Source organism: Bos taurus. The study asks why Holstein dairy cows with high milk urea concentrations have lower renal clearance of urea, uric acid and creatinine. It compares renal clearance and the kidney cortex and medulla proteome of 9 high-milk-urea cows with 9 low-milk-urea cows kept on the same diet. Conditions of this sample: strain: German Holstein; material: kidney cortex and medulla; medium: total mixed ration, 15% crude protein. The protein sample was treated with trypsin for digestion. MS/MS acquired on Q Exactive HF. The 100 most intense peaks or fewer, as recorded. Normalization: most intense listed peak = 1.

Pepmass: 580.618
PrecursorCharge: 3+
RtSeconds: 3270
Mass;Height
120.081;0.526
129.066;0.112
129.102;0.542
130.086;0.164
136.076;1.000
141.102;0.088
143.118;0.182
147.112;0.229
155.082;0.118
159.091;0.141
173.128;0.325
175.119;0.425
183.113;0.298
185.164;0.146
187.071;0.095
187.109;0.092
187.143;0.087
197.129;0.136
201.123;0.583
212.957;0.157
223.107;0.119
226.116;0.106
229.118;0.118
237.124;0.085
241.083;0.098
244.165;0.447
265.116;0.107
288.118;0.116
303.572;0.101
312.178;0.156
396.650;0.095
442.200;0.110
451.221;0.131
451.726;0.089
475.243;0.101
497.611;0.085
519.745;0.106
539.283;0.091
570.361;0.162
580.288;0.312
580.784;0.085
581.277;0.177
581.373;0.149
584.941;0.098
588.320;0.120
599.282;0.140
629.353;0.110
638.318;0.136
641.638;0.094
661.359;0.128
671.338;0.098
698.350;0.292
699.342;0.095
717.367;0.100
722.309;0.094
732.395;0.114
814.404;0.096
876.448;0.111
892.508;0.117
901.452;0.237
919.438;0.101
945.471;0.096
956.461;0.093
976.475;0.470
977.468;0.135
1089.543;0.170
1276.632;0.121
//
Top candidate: ISYTGELGW[+15.9949]ELYHR, probability 90%
PTMs: oxidation on W9; Calculated monoisotopic mass: 1738.8315 Da; Intensity explained: 37%; Bonds covered: 10 of 13; From protein: Dimethylglycine dehydrogenase (DMGDH, F1MDJ6); Taxon: Bos taurus; Observed mass: 1738.832 Da
Peak assignments:
* 136.076 = Imm-Y
* 201.123 = b2
* 976.475 = y7
* 175.119 = y1
* 173.128 = a2
* 183.113 = b2-H2O
* 1089.543 = y8
* 312.178 = y2
* 159.091 = Imm-W
* 638.318 = y10++
* 451.221 = y6-H2O++
* 588.320 = y4
* 288.118 = internal TGE
* 919.438 = y6
* 475.243 = y3
* 717.367 = y5
* 451.726 = y6-H2O++ M+1